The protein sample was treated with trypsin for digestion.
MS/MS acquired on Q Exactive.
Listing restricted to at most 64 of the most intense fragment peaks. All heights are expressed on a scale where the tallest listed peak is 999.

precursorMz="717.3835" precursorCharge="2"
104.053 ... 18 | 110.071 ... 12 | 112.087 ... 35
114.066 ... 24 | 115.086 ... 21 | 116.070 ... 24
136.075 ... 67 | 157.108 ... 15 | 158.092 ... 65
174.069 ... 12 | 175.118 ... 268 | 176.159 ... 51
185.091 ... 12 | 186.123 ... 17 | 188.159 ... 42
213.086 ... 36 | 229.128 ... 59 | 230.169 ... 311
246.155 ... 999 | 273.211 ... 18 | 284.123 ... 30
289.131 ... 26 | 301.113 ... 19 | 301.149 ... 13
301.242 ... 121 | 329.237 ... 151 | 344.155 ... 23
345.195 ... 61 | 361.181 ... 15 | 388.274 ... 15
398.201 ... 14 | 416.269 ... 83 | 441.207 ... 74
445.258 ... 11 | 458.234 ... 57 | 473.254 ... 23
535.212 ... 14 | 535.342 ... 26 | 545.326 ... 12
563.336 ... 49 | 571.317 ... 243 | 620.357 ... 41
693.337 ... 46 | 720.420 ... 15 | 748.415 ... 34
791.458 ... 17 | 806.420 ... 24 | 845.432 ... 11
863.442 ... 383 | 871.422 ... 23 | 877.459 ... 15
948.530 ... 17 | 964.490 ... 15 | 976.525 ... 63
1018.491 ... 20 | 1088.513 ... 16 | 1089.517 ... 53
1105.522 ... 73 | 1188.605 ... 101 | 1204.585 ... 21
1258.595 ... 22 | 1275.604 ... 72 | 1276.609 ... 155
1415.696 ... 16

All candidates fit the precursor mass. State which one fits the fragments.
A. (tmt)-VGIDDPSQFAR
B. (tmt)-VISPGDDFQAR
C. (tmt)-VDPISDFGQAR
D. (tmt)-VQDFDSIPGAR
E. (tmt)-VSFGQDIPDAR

Option E, (tmt)-VSFGQDIPDAR.

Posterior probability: 0.99
Fragment matches:
m/z 112.09: immonium R-NH3
m/z 157.11: y1-H2O
m/z 158.09: y1-NH3
m/z 175.12: y1
m/z 185.09: int(PD-CO)
m/z 213.09: int(PD)
m/z 229.13: y2-NH3
m/z 230.17: intact tag
m/z 246.16: y2
m/z 284.12: int(PDA)
m/z 301.11: int(GQD)
m/z 301.24: a1
m/z 329.24: b1
m/z 344.16: y3-NH3
m/z 361.18: y3
m/z 388.27: a2
m/z 416.27: b2
m/z 441.21: y4-NH3
m/z 458.23: y4
m/z 535.34: a3
m/z 545.33: b3-H2O
m/z 563.34: b3
m/z 571.32: y5
m/z 620.36: b4
m/z 720.42: a5
m/z 748.42: b5
m/z 845.43: b6-H2O
m/z 863.44: b6
m/z 871.42: y8
m/z 948.53: a7
m/z 976.53: b7
m/z 1018.49: y9
m/z 1105.52: y10
m/z 1188.61: b9